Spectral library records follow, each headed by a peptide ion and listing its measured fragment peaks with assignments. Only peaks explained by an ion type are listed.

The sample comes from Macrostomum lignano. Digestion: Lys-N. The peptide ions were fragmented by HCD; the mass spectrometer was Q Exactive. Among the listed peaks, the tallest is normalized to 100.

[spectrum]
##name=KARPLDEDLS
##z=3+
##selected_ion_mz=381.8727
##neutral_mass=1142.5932
102.06	26% "immonium E"
106.05	100% "y1"
112.09	8% "immonium R-NH3"
183.11	11% "b2-NH3"
201.12	29% "y2-H2O"
326.17	5% "PLD internal"
332.69	25% "b6-NH3++"
339.22	5% "b3-NH3"
341.21	15% "b6++"
356.24	10% "b3"
397.21	8% "b7-NH3++"
405.73	8% "b7++"
454.73	20% "b8-NH3++"
463.24	25% "b8++"
566.38	6% "b5"
570.24	7% "PLDED internal"
664.38	9% "b6-NH3"
681.41	13% "b6"
810.45	5% "b7"
925.48	34% "b8"
P(correct): 99%

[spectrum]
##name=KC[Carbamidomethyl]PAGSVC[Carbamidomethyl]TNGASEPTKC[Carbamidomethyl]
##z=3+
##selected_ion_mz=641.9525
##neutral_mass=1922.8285
102.06	6% "immonium E"
133.04	60% "immonium C(cam)"
141.10	6% "PA-CO internal"
169.10	7% "PA internal"
171.11	7% "PT-CO internal"
172.07	5% "NG internal"
179.05	35% "y1"
189.09	6% "SE-CO internal"
198.09	4% "TN-H2O internal"
199.07	6% "SE-H2O internal"
199.11	17% "PT internal"
216.10	9% "TN internal"
217.08	10% "SE internal"
226.12	11% "PAG internal"
230.15	20% "TK internal"
253.13	11% "y4++"
262.09	5% "C[Carbamidomethyl]T internal"
271.12	10% "b2-H2O"
272.11	10% "b2-NH3"
273.12	6% "TNG internal"
289.13	24% "b2"
307.14	40% "y2"
309.19	10% "PTK-H2O internal"
313.15	9% "PAGS internal"
327.20	64% "PTK internal"
329.13	6% "C[Carbamidomethyl]PA internal"
408.19	10% "y3"
412.22	9% "PAGSV internal"
457.22	5% "b4"
487.23	5% "y4-H2O"
505.24	100% "y4"
514.25	5% "b5"
566.75	8% "b11++"
572.25	5% "PAGSVC[Carbamidomethyl] internal"
583.27	14% "b6-H2O"
584.25	6% "b6-NH3"
601.28	21% "b6"
616.28	10% "y5-H2O"
634.29	7% "y5"
682.34	6% "b7-H2O"
683.32	7% "b7-NH3"
700.35	25% "b7"
721.32	27% "y6"
792.36	7% "y7"
849.38	17% "y8"
860.38	7% "b8"
963.42	9% "y9"
1064.47	7% "y10"
P(correct): 99%

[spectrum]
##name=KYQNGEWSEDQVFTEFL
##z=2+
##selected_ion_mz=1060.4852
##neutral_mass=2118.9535
101.07	9% "immonium Q"
102.06	7% "immonium E"
120.08	100% "immonium F"
132.10	20% "y1"
136.08	13% "immonium Y"
159.09	28% "immonium W"
203.10	9% "TE-CO internal"
213.09	7% "TE-H2O internal"
217.08	7% "SE internal"
221.13	8% "FT-CO internal"
231.10	37% "TE internal"
231.11	45% "FT-H2O internal"
244.09	19% "DQ internal"
247.14	7% "VF internal"
249.12	29% "FT internal"
259.11	5% "EF-H2O internal"
277.12	11% "EF internal"
279.17	64% "y2"
292.13	5% "YQ internal"
301.11	5% "NGE internal"
332.11	8% "SED internal"
343.16	6% "DQV internal"
360.16	27% "FTE-H2O internal"
373.13	5% "EDQ internal"
378.17	29% "FTE internal"
390.20	6% "y3-H2O"
420.23	11% "b3"
460.17	7% "SEDQ internal"
517.24	5% "b4-NH3"
518.19	5% "WSED internal"
525.24	7% "FTEF internal"
534.27	5% "b4"
619.26	8% "b10++"
674.28	5% "b11-H2O++"
674.78	5% "b11-NH3++"
683.29	9% "b11++"
703.31	6% "b6-NH3"
720.33	17% "b6"
732.82	11% "b12++"
889.39	6% "b7-NH3"
906.41	18% "b7"
993.44	9% "b8"
1122.48	12% "b9"
1237.51	15% "b10"
1348.55	4% "b11-NH3"
1365.57	20% "b11"
1447.62	6% "b12-NH3"
1464.64	20% "b12"
1611.71	5% "b13"
P(correct): 99%